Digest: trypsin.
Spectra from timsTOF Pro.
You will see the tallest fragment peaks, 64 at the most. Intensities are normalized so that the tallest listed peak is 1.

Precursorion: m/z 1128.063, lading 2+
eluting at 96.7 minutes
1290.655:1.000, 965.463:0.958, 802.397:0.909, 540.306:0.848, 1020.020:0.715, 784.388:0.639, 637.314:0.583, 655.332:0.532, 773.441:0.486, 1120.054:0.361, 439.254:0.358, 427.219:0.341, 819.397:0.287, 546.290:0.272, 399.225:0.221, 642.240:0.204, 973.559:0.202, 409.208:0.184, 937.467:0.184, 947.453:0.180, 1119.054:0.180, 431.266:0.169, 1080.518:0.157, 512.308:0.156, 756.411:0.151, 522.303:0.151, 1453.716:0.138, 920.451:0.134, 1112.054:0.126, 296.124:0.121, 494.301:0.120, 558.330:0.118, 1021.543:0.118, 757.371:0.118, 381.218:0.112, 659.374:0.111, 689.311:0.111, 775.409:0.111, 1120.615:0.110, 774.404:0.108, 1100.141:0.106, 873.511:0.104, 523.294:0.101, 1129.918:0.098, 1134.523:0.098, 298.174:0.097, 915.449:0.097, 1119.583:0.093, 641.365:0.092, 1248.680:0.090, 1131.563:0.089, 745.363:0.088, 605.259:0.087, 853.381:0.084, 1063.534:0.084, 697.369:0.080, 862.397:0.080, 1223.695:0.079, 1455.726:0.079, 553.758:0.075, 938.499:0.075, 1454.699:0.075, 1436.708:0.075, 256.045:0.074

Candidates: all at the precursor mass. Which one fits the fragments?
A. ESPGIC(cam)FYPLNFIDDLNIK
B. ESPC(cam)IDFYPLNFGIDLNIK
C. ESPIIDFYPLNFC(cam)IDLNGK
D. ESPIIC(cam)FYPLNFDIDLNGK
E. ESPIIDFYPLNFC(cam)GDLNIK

ESPIIDFYPLNFC(cam)IDLNGK, listed as C.

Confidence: 0.99
Peaks accounted for: b3-H2O at 296.124, internal-SPI at 298.174, a4 at 399.225, b4-H2O at 409.208, b4 at 427.219, y4 at 431.266, internal-PIID at 439.254, a5 at 512.308, b5 at 540.306, y5 at 546.290, b6-H2O at 637.314, y6-H2O at 641.365, b6 at 655.332, y6 at 659.374, a7 at 774.404, b7-H2O at 784.388, b7 at 802.397, y7 at 819.397, a8 at 937.467, b8-H2O at 947.453, b8 at 965.463, y17(2+) at 1020.020, y18(2+) at 1063.534, y9 at 1080.518, precursor-H2O(2+) at 1119.054, y11 at 1290.655, b12 at 1436.708, y12 at 1453.716